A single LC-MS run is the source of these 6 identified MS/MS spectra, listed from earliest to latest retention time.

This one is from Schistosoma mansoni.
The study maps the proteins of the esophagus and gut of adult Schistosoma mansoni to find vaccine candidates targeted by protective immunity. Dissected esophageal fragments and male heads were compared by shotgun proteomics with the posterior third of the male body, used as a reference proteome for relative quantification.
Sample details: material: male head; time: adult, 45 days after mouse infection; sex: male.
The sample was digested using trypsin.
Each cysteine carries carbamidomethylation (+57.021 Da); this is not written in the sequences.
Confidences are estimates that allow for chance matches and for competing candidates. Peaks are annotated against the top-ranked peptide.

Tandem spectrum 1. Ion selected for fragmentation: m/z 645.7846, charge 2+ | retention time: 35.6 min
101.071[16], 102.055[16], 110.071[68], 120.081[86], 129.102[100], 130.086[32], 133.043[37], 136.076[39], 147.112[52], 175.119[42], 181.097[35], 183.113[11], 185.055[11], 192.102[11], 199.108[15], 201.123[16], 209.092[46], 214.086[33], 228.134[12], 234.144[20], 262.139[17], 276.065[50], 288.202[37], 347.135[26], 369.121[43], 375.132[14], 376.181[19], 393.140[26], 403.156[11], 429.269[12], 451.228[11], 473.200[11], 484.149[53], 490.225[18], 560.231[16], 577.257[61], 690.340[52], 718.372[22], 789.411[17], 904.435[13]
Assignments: 102.055 = a1; 129.102 = y1-H2O; 130.086 = y1-NH3; 133.043 = Imm-C(cam); 147.112 = y1; 199.108 = a2; 209.092 = b2-H2O; 262.139 = y2; 369.121 = b3-H2O; 375.132 = internal-CDV; 376.181 = y3; 473.200 = y4-NH3; 484.149 = b4-H2O; 490.225 = y4; 560.231 = y5-NH3; 577.257 = y5; 690.340 = y6; 789.411 = y7; 904.435 = y8
ID: EPCDVLSNNDK
ID confidence: 0.99
Modified residues: only the fixed ones
Calculated mass: 1289.5558 Da
Neutral mass: 1289.555 Da

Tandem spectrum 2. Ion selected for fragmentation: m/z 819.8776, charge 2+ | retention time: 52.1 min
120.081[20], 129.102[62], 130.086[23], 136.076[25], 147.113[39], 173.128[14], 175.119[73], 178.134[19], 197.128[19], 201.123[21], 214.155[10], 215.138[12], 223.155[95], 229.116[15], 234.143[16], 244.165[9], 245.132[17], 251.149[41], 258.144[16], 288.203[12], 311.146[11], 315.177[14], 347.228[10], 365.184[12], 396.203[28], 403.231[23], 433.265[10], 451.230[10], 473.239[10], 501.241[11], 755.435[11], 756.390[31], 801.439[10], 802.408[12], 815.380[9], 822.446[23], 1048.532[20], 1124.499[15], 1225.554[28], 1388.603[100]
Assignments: 136.076 = Imm-Y; 175.119 = y1; 201.123 = internal-DL-CO; 223.155 = a2; 229.116 = internal-DL; 251.149 = b2; 396.203 = b3-H2O; 403.231 = y3; 1124.499 = y10; 1225.554 = y11; 1388.603 = y12
ID: HIYTGYGNTNDLDR
ID confidence: 0.90
Modified residues: none
Calculated mass: 1637.7434 Da
Source protein: Epsin 4/enthoprotin, putative (A0A3Q0KN75)
Protein positions: 159-172
Neutral mass: 1637.741 Da

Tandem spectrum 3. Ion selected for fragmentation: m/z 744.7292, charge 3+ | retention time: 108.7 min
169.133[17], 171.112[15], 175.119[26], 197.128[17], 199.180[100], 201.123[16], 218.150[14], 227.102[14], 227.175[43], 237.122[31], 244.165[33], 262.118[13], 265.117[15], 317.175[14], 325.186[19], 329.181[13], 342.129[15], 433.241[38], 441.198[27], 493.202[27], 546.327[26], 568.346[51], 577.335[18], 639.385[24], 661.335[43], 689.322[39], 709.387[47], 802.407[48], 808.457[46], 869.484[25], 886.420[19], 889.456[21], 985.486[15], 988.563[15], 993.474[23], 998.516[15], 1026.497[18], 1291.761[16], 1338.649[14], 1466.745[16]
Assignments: 199.180 = a2; 201.123 = y2-NH3; 218.150 = y2; 227.175 = b2; 329.181 = y3-NH3; 342.129 = internal-DEP; 433.241 = y4; 441.198 = internal-VDEP; 546.327 = y5; 709.387 = y6; 808.457 = y7; 1338.649 = y12; 1466.745 = y13
ID: LIVDEPVKDDNSVVYLSQAK
ID confidence: 0.90
Modified residues: none
Calculated mass: 2231.1685 Da
Source protein: vesicle-fusing ATPase (G4M0P7)
Protein positions: 23-42
Neutral mass: 2231.166 Da

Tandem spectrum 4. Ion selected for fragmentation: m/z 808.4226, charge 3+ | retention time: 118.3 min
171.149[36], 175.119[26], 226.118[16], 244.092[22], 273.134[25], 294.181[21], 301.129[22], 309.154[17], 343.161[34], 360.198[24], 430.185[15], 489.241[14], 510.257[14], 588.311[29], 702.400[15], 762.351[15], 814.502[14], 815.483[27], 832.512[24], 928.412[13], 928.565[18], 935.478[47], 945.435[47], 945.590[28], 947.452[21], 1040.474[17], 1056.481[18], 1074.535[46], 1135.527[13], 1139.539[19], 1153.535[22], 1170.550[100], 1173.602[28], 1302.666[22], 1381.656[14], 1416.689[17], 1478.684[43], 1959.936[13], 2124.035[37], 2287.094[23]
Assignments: 175.119 = y1; 226.118 = internal-PQ; 244.092 = internal-QD; 309.154 = internal-PPN; 343.161 = y6-H2O^2+; 360.198 = y3; 489.241 = y4; 588.311 = y5; 702.400 = b7-NH3; 814.502 = b8-H2O; 815.483 = b8-NH3; 832.512 = b8; 928.412 = y8-NH3; 928.565 = b9-NH3; 945.435 = y8; 945.590 = b9; 1056.481 = y9-NH3; 1153.535 = y10-NH3; 1170.550 = y10; 1381.656 = y12; 1478.684 = y13
ID: QLLGIHGLLPPNPQNQDVEGQR
ID confidence: 0.90
Modified residues: none
Calculated mass: 2422.2717 Da
Source protein: Putative malic enzyme (A0A3Q0KMA4)
Protein positions: 41-62
Neutral mass: 2422.246 Da

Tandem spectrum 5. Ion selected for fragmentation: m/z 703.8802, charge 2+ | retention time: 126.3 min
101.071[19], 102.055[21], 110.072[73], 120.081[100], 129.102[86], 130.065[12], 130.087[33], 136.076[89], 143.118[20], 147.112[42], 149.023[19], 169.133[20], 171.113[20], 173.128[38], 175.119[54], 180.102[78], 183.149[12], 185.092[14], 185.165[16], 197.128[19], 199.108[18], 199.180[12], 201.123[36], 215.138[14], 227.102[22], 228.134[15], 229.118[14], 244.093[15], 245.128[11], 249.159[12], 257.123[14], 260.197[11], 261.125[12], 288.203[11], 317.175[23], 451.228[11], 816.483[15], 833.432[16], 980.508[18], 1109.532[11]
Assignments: 101.071 = Imm-Q; 129.102 = y1-H2O; 130.087 = y1-NH3; 147.112 = y1; 197.128 = b2-CH4SO; 260.197 = y2; 261.125 = b2; 816.483 = y7
ID: LM(+15.99)SSGVSLQDLLK
ID confidence: 0.90
Modified residues: oxidation on M2
Calculated mass: 1405.7487 Da
Neutral mass: 1405.746 Da

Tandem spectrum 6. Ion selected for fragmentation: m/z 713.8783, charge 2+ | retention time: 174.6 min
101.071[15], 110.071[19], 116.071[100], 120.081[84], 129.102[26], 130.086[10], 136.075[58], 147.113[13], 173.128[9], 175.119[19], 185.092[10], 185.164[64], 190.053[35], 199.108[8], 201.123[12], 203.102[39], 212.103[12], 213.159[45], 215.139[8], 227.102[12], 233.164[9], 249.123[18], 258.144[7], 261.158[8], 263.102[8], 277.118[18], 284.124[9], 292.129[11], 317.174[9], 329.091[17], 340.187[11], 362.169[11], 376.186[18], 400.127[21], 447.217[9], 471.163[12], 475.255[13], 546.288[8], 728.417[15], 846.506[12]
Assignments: 129.102 = y1-H2O; 130.086 = y1-NH3; 147.113 = y1; 190.053 = b1; 258.144 = y2-H2O; 728.417 = y6
ID: (+42.01)-M(+15.99)IPEGLPELLEK
ID confidence: 0.90
Modified residues: acetylation on the N-terminus and oxidation on M1
Calculated mass: 1425.7425 Da
Source protein: Camp-dependent protein kinase regulatory chain,putative (G4LUC8)
Protein positions: 1-12
Neutral mass: 1425.742 Da